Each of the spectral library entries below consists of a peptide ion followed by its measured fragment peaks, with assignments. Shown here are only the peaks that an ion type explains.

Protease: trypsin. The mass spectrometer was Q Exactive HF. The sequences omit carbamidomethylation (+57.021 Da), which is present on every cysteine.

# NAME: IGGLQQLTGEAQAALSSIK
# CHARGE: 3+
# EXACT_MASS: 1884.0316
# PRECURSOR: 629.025
ProductMz | rel. int. | Annotation
130.087 | 161 | y1-NH3
147.113 | 305 | y1
159.077 | 270 | internal TG
171.113 | 165 | b2
187.072 | 384 | internal GE
200.103 | 323 | internal AQ
228.135 | 316 | b3
240.098 | 114 | internal GEA-H2O
242.150 | 169 | internal LQ
257.125 | 144 | internal QQ
258.108 | 132 | internal GEA
260.197 | 194 | y2
288.120 | 243 | internal TGE
299.172 | 133 | internal GLQ
313.224 | 219 | a4
341.220 | 125 | b4
347.230 | 227 | y3
356.191 | 187 | internal GGLQ
400.238 | 190 | y8-H2O++
434.262 | 555 | y4
452.250 | 137 | b5-NH3
469.277 | 216 | b5
547.346 | 405 | y5
580.312 | 166 | b6-NH3
597.336 | 359 | b6
618.384 | 767 | y6
689.420 | 999 | y7
710.427 | 180 | b7
800.454 | 300 | y8-NH3
817.479 | 374 | y8
888.516 | 296 | y9
997.535 | 179 | b10
1074.581 | 196 | y11
How sure: confident

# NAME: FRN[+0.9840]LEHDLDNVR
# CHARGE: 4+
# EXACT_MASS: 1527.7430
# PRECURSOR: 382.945
ProductMz | rel. int. | Annotation
110.072 | 780 | imm(H)
112.087 | 139 | imm(R-NH3)
120.081 | 999 | imm(F)
158.093 | 166 | y1-NH3
175.119 | 978 | y1
210.106 | 225 | b3++
249.099 | 137 | internal EH-H2O
253.093 | 175 | internal HD
267.109 | 107 | internal EH
272.136 | 157 | internal RN[+0.9840]
274.188 | 390 | y2
287.150 | 225 | b2-NH3
304.177 | 157 | b2
371.203 | 180 | y3-NH3
388.231 | 144 | y3
399.699 | 252 | b6++
419.204 | 264 | b3
426.204 | 141 | y7-NH3++
457.213 | 763 | b7++
486.229 | 190 | y4-NH3
514.263 | 128 | internal RN[+0.9840]LE
599.315 | 135 | y5-NH3
661.330 | 231 | b5
714.343 | 150 | y6-NH3
How sure: confident